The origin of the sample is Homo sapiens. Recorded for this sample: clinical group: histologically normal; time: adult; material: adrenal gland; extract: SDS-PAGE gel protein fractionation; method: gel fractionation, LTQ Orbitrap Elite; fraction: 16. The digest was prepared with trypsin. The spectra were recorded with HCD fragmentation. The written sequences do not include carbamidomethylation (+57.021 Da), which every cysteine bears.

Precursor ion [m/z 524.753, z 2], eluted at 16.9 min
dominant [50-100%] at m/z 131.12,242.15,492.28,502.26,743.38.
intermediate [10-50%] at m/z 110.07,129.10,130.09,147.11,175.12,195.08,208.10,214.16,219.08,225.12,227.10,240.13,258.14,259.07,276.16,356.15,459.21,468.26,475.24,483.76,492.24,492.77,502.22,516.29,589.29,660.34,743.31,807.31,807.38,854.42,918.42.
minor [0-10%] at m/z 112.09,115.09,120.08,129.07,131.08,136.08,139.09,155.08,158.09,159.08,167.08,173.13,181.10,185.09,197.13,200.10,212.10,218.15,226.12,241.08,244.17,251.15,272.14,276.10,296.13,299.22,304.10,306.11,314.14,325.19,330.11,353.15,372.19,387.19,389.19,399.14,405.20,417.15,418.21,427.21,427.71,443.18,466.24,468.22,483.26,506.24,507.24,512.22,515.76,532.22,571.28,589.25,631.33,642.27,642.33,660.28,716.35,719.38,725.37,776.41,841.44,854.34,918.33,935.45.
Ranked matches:
1) LQM[+15.9949]ASPEEK 0.99
Modifications: oxidation on M3; Elemental formula: C43H73N11O17S; Monoisotopic mass: 1047.4907 Da; Bond coverage: 8 of 8; Organism: Homo sapiens; Observed mass: 1047.491 Da; Stretches of unproven order: none
Matched peaks:
* 502.26 = y4
* 242.15 = b2
* 129.10 = y1-H2O
* 276.16 = y2
* 459.21 = y8-H2O^2+
* 660.34 = y6
* 258.14 = y2-H2O
* 589.29 = y5
* 147.11 = y1
* 225.12 = b2-NH3
* 130.09 = y1-NH3
* 356.15 = int. PEE
* 214.16 = a2
* 389.19 = b3
* 405.20 = y3
* 325.19 = b3-CH4SO
* 443.18 = int. SPEE
* 306.11 = int. M[+15.9949]AS
* 468.22 = y8^2+
* 314.14 = int. SPE
* 296.13 = int. SPE-H2O
* 483.26 = b5-CH4SO
* 387.19 = y3-H2O
* 571.28 = y5-H2O
* 642.33 = y6-H2O